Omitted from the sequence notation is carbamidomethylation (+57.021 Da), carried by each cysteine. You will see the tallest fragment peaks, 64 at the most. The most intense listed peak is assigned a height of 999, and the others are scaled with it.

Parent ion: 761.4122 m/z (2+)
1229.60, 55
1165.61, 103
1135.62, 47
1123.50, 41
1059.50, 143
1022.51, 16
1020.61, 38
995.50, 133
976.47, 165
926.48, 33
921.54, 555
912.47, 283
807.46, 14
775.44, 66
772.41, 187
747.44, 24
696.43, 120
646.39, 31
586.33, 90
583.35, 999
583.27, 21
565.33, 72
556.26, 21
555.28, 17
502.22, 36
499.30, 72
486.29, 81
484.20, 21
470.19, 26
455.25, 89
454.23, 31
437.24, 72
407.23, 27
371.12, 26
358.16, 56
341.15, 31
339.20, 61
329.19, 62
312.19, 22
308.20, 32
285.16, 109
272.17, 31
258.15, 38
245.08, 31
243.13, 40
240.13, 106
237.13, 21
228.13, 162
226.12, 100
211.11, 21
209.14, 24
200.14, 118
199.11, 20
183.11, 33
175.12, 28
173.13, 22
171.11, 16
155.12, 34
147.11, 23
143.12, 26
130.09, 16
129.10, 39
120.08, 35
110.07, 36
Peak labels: 147.11 y1; 486.29 y4; 583.35 y5; 696.43 y6; 921.54 y8; 1020.61 y9; 258.15 b3; 502.22 b5; 129.10 y1-18; 130.09 y1-17; 565.33 y5-18; 807.46 y7-17; 240.13 b3-18; 484.20 b5-18; 583.27 b6-18; 226.12 internal-PQ; 243.13 internal-IE; 245.08 internal-ED; 308.20 internal-LPP; 339.20 internal-PQL; 358.16 internal-IED; 437.24 internal-PPLE; 646.39 internal-PQLPPL
Proposed sequence: GSIEDVPQLPPLEK - 99%
Modified residues: none
Mass error: +0.8 ppm
Share of listed intensity explained: 51%
Bonds covered: 7 of 13
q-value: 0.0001
Protein: Malectin domain-containing protein (A0A5K4F9E9)
Protein positions: 140-153
Protein's organism: Schistosoma mansoni
Another precursor seems to contribute: NLGLM(+15.99)GM(+15.99)WSGLGPR (2+, m/z 760.87): 175.12 y1; 228.13 b2; 272.17 y2; 285.16 b3; 329.19 y3; 499.30 y5; 586.33 y6; 772.41 y7; 976.47 y9; 1123.50 y10

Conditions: Organism of origin: Schistosoma mansoni. Recorded for this sample: material: esophageal fragment; time: adult, 45 days after mouse infection. The proteins were cleaved with trypsin.